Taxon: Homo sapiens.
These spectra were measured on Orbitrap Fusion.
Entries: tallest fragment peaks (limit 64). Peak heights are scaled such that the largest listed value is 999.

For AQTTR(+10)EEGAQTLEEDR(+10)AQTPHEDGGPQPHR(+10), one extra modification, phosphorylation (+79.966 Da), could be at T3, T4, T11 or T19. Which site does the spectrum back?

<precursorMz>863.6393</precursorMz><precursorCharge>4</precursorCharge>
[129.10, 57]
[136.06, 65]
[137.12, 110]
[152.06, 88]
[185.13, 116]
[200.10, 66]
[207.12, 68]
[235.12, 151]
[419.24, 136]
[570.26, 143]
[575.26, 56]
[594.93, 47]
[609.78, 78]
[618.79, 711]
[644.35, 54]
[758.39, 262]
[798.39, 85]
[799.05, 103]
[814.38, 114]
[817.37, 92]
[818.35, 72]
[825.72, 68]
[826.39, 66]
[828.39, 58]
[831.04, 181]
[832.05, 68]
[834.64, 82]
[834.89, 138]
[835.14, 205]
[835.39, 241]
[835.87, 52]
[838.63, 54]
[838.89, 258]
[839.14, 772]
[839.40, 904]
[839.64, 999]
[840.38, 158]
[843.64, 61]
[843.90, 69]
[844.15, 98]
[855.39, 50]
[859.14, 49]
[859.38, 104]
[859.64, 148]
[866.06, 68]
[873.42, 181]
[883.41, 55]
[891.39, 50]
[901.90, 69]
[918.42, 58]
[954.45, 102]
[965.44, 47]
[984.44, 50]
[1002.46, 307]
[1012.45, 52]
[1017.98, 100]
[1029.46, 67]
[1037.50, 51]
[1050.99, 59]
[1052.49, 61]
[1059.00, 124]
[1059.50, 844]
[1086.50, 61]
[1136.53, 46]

The modification lies on T19, hence AQTTR(+10)EEGAQTLEEDR(+10)AQT(ph)PHEDGGPQPHR(+10). T19, not T11, is consistent with b15(2+) at 835.39, b16(2+) at 918.42 and b18(2+) at 1017.98. Checked against b15(2+) at 835.39, b9 at 954.45 and b18(2+) at 1017.98: T19 fits, no fit for T4. Checked against b15(2+) at 835.39, b9 at 954.45 and b18(2+) at 1017.98: T19 fits, no fit for T3.

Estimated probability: 95%
Annotated peaks:
y1	185.13
b2	200.10
int(PH-CO)	207.12
int(PH)	235.12
y3	419.24
y10(2+)	570.26
y15(3+)	594.93
y11-H2O(2+)	609.78
y11(2+)	618.79
y5	644.35
y7	758.39
a7	798.39
b21(3+)	817.37
b7	826.39
b15(2+)	835.39
prec-H3PO4(4+)	839.14
prec-H3PO4(4+)+i	839.40
prec-H3PO4(4+)+2i	839.64
prec-H2O(4+)	859.14
prec-NH3(4+)	859.38
prec-NH3(4+)+i	859.64
y8	873.42
b8	883.41
b16(2+)	918.42
b9	954.45
y9-H2O	984.44
y9	1002.46
b18(2+)	1017.98
y18-H3PO4(2+)	1029.46
b19-H3PO4(2+)	1059.50
y20-H3PO4(2+)	1136.53